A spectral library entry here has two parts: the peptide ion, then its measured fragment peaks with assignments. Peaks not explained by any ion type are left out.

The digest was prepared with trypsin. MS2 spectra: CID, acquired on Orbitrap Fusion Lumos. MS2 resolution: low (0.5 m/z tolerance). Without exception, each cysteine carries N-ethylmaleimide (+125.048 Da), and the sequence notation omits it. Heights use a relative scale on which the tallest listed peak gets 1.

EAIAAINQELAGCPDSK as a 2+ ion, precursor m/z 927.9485
367.11;0.13 "b4-H2O",438.10;0.15 "b5-H2O",446.03;0.51 "y4",456.21;0.15 "b5",569.23;0.21 "b6",673.97;0.38 "y5",683.39;0.08 "b7",731.11;1.00 "y6",771.19;0.13 "y14^2+",794.19;0.07 "b8-NH3"
802.13;0.54 "y7",811.19;0.12 "b8",827.82;0.24 "y15^2+",915.09;0.09 "y8",940.13;0.16 "b9",1036.28;0.10 "b10-NH3",1044.30;0.28 "y9",1053.35;0.29 "b10",1106.54;0.13 "b11-H2O",1124.54;0.45 "b11"
1163.42;0.07 "b12-H2O",1172.48;0.22 "y10",1181.59;0.23 "b12",1286.46;0.78 "y11",1287.36;0.11 "y11 13C",1392.51;0.07 "b13-NH3",1399.74;0.36 "y12",1409.60;0.56 "b13",1470.59;0.31 "y13",1541.72;0.12 "y14"
1621.43;0.09 "b15"
Estimated confidence: 99%

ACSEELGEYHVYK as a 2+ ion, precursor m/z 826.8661
310.15;0.11 "y2",409.30;0.06 "y3",546.13;0.15 "y4",626.93;0.07 "b5-H2O",645.02;0.07 "b5",668.15;0.04 "y11-H2O^2+",709.03;0.22 "y5",730.23;0.08 "a6",758.07;0.12 "b6",791.12;0.06 "y12^2+"
817.56;0.21 "precursor-H2O^2+",838.21;0.10 "y6",895.28;1.00 "y7",944.20;0.04 "b8",1008.45;0.43 "y8",1107.18;0.07 "b9",1137.52;0.22 "y9",1244.39;0.16 "b10",1266.64;0.09 "y10",1343.50;0.29 "b11"
1353.60;0.26 "y11",1506.47;0.19 "b12"
Estimated confidence: 99%